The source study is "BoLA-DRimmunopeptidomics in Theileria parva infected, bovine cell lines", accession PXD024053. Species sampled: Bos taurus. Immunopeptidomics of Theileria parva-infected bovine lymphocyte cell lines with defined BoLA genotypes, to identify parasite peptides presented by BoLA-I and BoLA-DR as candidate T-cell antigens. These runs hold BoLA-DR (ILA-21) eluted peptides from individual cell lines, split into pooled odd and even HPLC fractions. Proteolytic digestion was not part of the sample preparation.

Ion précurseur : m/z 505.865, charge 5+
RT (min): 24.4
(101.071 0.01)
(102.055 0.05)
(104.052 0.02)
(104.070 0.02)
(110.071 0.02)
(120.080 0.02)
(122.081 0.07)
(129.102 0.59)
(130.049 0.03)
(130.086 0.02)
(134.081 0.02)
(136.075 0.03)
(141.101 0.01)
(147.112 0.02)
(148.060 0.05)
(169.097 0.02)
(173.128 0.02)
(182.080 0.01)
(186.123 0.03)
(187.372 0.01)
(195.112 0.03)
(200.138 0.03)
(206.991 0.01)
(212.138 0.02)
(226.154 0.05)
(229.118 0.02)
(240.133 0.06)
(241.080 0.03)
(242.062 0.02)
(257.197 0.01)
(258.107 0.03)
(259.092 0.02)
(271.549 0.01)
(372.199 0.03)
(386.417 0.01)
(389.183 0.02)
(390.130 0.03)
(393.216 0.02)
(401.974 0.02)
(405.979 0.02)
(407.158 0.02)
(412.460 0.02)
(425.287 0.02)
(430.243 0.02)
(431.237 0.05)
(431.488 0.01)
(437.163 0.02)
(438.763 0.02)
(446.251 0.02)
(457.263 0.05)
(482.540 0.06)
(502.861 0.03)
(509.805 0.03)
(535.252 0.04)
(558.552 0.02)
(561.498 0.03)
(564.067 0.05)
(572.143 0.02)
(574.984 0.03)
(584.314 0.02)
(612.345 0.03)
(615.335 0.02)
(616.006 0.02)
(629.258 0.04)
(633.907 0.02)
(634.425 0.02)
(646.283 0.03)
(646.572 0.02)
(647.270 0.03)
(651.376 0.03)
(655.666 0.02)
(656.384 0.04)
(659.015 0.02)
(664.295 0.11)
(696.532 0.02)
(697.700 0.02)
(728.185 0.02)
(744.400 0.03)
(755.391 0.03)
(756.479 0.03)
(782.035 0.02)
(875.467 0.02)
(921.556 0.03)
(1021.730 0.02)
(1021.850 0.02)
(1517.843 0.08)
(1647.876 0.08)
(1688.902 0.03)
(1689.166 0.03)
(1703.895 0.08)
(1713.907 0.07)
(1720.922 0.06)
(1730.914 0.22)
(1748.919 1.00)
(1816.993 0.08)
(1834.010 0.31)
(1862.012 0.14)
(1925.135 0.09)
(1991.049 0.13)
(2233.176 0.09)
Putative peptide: SRQVGKEKGKYKEETIEKMQE
Confidence: very strong
Runners-up: none close
Chemical formula: C107H181N31O37S | Bonds covered: 10 of 20 | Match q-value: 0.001 | Precursor neutral mass: 2524.289 Da | Order not fixed by the main ion series: S1-Q3, V4-K6, G9-E14, M19-Q20
Fragment annotation: 1748.92 b(15), 1834.01 a(16), 1730.91 b(15)-H2O, 1862.01 b(16), 1991.05 b(17), 664.30 y(5), 2233.18 b(19)-NH3, 1647.88 b(14), 1720.92 a(15), 102.06 imm E, 148.06 y(1), 457.26 b(8)^2+, 656.38 b(6), 535.25 y(4), 130.05 y(1)-H2O, 647.27 y(5)-NH3, 186.12 internal GK, 258.11 y(2)-H2O, 136.08 imm Y, 390.13 y(3)-NH3, 372.20 b(3), 646.28 y(5)-H2O, 407.16 y(3), 393.22 b(7)^2+, 104.05 imm M, 259.09 y(2)-NH3, 389.18 internal EKM, 101.07 imm Q